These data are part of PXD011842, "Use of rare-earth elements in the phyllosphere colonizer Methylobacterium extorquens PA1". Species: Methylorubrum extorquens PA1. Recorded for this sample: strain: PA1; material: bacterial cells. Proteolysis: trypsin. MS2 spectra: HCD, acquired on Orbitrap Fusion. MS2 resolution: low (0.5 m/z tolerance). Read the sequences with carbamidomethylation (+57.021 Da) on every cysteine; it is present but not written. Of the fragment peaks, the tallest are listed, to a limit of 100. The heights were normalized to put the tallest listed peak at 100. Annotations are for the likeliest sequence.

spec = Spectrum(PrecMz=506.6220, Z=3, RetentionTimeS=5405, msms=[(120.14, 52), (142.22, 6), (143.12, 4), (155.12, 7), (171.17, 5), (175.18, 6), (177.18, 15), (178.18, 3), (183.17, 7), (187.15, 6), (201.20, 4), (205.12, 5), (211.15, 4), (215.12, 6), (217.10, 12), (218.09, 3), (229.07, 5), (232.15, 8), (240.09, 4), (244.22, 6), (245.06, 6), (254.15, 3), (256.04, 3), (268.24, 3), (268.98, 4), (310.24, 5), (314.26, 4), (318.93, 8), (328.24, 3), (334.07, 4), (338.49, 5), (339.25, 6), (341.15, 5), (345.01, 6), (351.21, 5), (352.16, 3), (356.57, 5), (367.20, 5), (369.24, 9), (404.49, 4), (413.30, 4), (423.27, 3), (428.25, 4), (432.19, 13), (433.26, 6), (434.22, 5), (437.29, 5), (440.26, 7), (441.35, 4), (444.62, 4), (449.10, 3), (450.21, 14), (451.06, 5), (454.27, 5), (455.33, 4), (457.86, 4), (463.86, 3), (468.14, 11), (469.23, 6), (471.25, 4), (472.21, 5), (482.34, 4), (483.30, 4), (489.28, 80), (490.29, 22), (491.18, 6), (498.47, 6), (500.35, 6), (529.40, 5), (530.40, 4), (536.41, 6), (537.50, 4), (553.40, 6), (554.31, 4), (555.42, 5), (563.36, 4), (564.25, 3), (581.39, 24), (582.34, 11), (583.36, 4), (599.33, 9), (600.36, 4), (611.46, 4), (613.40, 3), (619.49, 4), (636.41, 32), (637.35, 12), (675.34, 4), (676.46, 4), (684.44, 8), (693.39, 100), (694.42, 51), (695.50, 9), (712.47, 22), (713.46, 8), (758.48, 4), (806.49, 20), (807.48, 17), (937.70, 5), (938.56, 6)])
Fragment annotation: 693.39 y_7, 489.28 y_5, 120.14 Imm-F, 694.42 y_7 13C, 636.41 y_6, 581.39 b_6, 712.47 b_7, 490.29 y_5 13C, 806.49 y_8, 432.19 y_4, 637.35 y_6 13C, 582.34 b_6 13C, 369.24 b_4, 232.15 y_2, 713.46 b_7 13C, 244.22 a_3, 175.18 y_1, 187.15 a_2, 351.21 b_4-H2O, 482.34 b_5, 563.36 b_6-H2O, 471.25 y_5-H2O, 254.15 b_3-H2O
First choice: ITGPIVMIGFGSIGR [99%]
Matched intensity: 55%
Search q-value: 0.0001
Order taken from the database: I1-P4, S12-I13